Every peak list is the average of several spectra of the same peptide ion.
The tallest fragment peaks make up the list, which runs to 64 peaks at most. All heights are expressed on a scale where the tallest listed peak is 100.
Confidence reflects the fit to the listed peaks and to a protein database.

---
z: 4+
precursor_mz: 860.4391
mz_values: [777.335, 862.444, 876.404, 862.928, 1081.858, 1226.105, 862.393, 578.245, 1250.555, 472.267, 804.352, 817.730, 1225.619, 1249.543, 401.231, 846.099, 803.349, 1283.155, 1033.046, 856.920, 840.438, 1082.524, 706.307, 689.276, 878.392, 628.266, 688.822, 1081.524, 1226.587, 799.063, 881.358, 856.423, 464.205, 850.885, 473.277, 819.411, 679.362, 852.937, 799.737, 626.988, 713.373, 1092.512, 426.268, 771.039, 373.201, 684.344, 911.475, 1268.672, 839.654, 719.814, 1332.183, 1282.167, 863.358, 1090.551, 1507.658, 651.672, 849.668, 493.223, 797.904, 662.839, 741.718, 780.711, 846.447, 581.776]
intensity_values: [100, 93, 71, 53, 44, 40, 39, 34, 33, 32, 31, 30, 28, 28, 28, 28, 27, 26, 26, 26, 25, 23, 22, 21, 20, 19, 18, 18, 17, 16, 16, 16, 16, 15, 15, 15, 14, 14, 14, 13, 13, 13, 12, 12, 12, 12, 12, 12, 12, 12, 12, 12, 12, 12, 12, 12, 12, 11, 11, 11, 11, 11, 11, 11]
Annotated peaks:
mz,ion
464.205,y4
578.245,y5
706.307,y6
777.335,y7
876.404,y8
688.822,y14++
819.411,y24+++
862.444,y25+++
1081.524,y32+++
684.344,b7
626.988,b18+++
1225.619,b25++
1282.167,b26++
689.276,y6-NH3
1081.858,y32+++ 13C
1226.105,b25++ 13C
1226.587,b25++ 13C2
Proposed peptide: PVSTAVEGLEKPSEKPTQAIGTGDGIVAQNN[+0.9840]SSR, probability 0.80; PVSTAVEGLEKPSEKPTQAIGTGDGIVAQN[+0.9840]NSSR, probability 0.05
Positional isomers that this scan does not fully resolve.

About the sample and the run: Species of origin: Zea mays. Note that fragmentation was by CID.